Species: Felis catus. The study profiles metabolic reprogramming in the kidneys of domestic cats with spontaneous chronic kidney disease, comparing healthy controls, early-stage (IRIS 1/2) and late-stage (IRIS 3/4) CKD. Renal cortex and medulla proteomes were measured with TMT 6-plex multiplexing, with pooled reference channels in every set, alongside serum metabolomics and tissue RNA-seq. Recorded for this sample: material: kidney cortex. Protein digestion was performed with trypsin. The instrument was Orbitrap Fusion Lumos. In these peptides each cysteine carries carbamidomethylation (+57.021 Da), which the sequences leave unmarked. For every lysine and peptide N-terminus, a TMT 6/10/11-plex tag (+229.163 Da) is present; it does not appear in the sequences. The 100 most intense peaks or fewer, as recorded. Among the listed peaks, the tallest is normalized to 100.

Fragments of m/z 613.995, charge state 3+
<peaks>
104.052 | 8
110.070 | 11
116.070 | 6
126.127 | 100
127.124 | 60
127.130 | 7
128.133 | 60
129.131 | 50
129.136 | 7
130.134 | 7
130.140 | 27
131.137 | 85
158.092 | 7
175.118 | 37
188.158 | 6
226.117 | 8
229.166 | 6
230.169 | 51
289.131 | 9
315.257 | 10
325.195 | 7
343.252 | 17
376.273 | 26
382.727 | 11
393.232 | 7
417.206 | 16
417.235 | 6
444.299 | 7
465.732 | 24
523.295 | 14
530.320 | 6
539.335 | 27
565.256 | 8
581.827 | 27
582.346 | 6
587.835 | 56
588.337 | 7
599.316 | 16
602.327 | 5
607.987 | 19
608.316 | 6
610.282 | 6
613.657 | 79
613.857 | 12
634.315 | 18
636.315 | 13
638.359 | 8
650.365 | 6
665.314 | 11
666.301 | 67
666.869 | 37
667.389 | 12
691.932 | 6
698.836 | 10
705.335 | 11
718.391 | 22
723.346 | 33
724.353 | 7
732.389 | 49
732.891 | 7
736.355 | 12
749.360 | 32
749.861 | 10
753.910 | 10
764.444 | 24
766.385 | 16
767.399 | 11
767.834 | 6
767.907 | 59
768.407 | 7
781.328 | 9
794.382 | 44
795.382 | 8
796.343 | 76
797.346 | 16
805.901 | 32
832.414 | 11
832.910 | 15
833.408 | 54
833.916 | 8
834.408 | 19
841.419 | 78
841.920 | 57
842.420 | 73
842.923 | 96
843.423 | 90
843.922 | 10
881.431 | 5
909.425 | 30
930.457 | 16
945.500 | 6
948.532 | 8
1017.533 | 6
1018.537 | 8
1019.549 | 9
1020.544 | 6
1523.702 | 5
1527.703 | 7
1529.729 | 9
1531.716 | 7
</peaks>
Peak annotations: 175.118 [y(1)], 565.256 [y(5)], 666.301 [y(6)], 781.328 [y(7)], 634.315 [y(9) 2+], 698.836 [y(10) 2+], 749.360 [y(11) 2+], 343.252 [b(1)], 444.299 [b(2)], 530.320 [b(5) 2+], 587.835 [b(6) 2+], 638.359 [b(7) 2+], 666.869 [b(8) 2+], 732.389 [b(9) 2+], 767.907 [b(10) 2+], 158.092 [y(1)-NH3], 289.131 [y(2)-NH3], 315.257 [a(1)], 607.987 [prec-H2O 3+], 602.327 [internal-KED], 104.052 [Imm-M], 230.169 [intact tag], 126.127 [reporter], 127.124 [reporter], 127.130 [reporter], 128.133 [reporter], 129.131 [reporter], 129.136 [reporter], 130.134 [reporter], 130.140 [reporter], 131.137 [reporter], 588.337 [b(6) 2+ isotope], 608.316 [prec-H2O 3+ isotope], 732.891 [b(9) 2+ isotope], 749.861 [y(11) 2+ isotope], 768.407 [b(10) 2+ isotope]
First choice: LTEKEDTGMAMR
Probability: 99%
Runners-up: none in contention
Molecular formula: C71[13C]8H136N18[15N]2O25S2
Theoretical neutral mass: 1838.9636 Da
Share of listed intensity explained: 42%
Cleavages seen: 10 of 11
From protein: Protein-glutamine gamma-glutamyltransferase 2 (TGM2, A0ABI7XYT1)
Residues: 554-565
Measured neutral mass: 1838.963 Da
Order not fixed by the main ion series: K4-E5